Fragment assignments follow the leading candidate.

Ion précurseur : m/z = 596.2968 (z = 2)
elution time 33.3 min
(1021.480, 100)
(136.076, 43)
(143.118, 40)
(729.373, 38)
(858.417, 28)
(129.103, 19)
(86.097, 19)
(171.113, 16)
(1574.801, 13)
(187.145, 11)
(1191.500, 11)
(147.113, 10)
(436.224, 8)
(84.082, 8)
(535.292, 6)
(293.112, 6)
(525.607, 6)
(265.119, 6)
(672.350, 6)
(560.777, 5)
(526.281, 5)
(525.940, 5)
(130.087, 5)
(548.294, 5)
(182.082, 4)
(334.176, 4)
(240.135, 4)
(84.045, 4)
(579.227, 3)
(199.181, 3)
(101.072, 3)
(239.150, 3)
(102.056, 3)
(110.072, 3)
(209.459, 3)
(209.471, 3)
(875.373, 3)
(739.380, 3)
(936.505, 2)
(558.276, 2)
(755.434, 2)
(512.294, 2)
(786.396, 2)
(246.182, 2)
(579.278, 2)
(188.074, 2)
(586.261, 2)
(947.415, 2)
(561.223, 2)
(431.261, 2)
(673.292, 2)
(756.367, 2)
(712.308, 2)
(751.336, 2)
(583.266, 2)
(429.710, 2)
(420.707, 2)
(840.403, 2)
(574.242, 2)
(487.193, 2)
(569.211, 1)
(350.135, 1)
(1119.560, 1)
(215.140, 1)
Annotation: 84.05 (imm. E-H2O) | 84.08 (imm. K-NH3) | 102.06 (imm. E) | 110.07 (imm. H) | 129.10 (y1-H2O) | 130.09 (y1-NH3) | 136.08 (imm. Y) | 143.12 (a2) | 147.11 (y1) | 171.11 (b2) | 246.18 (y2) | 265.12 (int YE-CO) | 293.11 (int YE) | 334.18 (b3) | 350.14 (int YEG) | 420.71 (y8-H2O^2) | 429.71 (y8^2) | 436.22 (y4) | 487.19 (int YEGH) | 535.29 (y5) | 560.78 (y10^2) | 672.35 (y6) | 729.37 (y7) | 756.37 (b7) | 840.40 (y8-H2O) | 858.42 (y8) | 1021.48 (y9)
Peptide matches:
#1 AVYEGHVSCVK (almost certain, 99%)
Chemical formula: C52H82N14O16S
Calculated monoisotopic mass: 1190.5754 Da
Protein match: Myotrophin (MTPN, P58546)
Protein positions: 75-85
Species: Homo sapiens
Order not fixed by the main ion series: S8-C9

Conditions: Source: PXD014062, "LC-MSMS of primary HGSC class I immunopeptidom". The sample under study is from Homo sapiens. Survey of the MHC class I immunopeptidome of primary high-grade serous ovarian cancer tumors to find tumor-specific antigens, including those from non-exonic and aberrantly expressed sequences. Each tumor was analysed separately, with some tumors injected twice; there are no treatment or control groups. The experiment did not involve protease digestion of the sample. Spectrometer: Q Exactive HF.